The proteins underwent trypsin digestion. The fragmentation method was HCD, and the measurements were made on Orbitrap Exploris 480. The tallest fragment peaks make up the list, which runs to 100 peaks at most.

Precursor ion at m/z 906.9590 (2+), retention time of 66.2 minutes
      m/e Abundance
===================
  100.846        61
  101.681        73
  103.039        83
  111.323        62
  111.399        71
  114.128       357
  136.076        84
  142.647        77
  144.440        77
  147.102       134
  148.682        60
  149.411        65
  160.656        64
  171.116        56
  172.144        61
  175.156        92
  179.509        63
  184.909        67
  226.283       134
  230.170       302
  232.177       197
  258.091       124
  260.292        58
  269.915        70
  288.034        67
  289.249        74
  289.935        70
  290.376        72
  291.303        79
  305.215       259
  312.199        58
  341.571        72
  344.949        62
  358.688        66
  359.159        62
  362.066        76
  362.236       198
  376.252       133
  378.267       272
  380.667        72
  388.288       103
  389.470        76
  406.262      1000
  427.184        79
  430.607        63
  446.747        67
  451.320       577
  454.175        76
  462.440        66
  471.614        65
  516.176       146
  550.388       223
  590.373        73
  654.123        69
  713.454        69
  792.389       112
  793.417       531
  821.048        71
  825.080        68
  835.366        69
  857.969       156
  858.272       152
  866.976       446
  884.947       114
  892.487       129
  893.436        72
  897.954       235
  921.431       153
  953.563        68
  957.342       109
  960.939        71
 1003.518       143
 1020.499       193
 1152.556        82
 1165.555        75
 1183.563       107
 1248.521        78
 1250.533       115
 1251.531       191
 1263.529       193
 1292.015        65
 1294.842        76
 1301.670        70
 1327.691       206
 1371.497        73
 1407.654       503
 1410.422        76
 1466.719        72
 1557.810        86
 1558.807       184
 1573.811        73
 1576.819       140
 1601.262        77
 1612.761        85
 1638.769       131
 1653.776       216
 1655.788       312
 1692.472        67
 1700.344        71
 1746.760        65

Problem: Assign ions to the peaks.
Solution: 406.262: b1, 451.320: y1, 793.417: y3, 1407.654: y8, 378.267: a1, 305.215: intact tag, 897.954: parent-H2O^2+, 550.388: y2, 1263.529: b7, 1020.499: b6, 857.969: parent-H3PO4^2+, 921.431: b5, 858.272: internal PC(cam)EEVY(ph), 516.176: internal PC(cam)EE, 1003.518: y5-H2O, 892.487: y4, 792.389: b4, 136.076: immonium Y, 893.436: a5, 446.747: y4^2+

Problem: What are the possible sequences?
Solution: (tmtpro)-TPC(cam)EEVY(ph)VK(tmtpro) - 99%

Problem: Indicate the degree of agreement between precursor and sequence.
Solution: The deviation from the calculated m/z of 906.9586 is +0.5 ppm.

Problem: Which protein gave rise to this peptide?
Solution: Filamin-C (FLNC, Q14315), residues 2677 to 2685.